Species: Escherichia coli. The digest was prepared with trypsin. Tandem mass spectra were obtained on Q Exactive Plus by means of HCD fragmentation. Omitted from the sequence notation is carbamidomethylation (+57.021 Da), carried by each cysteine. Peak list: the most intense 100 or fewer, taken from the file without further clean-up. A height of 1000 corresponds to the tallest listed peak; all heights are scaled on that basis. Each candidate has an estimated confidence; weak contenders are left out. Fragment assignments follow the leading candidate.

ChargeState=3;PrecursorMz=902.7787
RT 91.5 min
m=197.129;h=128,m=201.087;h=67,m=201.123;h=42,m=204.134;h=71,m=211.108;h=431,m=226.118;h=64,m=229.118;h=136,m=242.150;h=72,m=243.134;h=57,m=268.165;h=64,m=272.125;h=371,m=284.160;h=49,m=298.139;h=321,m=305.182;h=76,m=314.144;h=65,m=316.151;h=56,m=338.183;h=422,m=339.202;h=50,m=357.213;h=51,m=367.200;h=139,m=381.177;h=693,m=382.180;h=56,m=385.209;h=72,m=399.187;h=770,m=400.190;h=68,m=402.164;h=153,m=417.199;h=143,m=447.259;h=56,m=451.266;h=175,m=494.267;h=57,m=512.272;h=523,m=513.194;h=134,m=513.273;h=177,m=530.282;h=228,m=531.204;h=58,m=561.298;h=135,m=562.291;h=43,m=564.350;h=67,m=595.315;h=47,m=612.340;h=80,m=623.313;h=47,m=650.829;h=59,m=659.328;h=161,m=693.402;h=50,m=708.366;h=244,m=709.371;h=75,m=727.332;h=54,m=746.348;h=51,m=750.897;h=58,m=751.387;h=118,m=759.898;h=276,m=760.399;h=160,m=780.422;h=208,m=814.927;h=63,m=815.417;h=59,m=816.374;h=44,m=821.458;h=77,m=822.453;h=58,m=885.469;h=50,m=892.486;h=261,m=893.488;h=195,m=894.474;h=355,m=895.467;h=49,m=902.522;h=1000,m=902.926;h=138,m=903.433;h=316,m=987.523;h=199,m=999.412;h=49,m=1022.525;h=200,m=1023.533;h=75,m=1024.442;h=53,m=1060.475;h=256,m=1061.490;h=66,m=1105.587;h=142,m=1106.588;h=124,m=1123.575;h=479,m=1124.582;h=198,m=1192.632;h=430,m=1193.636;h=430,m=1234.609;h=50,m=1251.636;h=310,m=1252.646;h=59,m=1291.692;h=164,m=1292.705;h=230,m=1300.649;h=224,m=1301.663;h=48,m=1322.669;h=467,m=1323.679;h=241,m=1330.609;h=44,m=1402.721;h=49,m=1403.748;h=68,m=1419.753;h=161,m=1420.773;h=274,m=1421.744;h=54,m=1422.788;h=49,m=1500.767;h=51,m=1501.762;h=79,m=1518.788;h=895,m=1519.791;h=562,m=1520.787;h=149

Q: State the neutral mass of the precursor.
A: First m/z − 1.00728, then × 3: 2705.314 Da.

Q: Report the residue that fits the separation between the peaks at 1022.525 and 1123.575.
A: The two peaks differ by 101.050; this matches threonine (T), residue mass 101.048.

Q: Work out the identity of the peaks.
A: 338.183 y2 +YR, 451.266 y3 +I, 564.350 y4 +L, 780.422 y6 +SE, 894.474 y7 +N, 1022.525 y8 +Q, 1123.575 y9 +T, 562.291 y9 2+, 1251.636 y10 +Q, 1322.669 y11 +A, 1421.744 y12 +V, 1518.788 y13 +P, 759.898 y13 2+, 229.118 b2 +(ac)-SV, 316.151 b3 +S, 417.199 b4 +T, 530.282 b5 +L, 659.328 b6 +E, 1060.475 b10, 1234.609 y10-NH3, 1500.767 y13-H2O, 1501.762 y13-NH3, 750.897 y13-H2O 2+, 751.387 y13-NH3 2+, 814.927 y14-H2O 2+, 815.417 y14-NH3 2+, 211.108 b2-H2O, 298.139 b3-H2O, 399.187 b4-H2O, 512.272 b5-H2O, 201.123 a2, 197.129 internal PV, 226.118 internal QP, 243.134 internal LE, 268.165 internal PVA, 314.144 internal NAQ, 402.164 internal SENA, 400.190 b4-H2O 13C, 513.273 b5-H2O 13C, 760.399 y13 2+ 13C, 1023.533 y8 13C, 1124.582 y9 13C, 1252.646 y10 13C, 1323.679 y11 13C, 1519.791 y13 13C, 1520.787 y13 13C2

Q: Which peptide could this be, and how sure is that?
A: {"(ac)-SVSTLESENAQPVAQTQNSELIYR": "near certain"}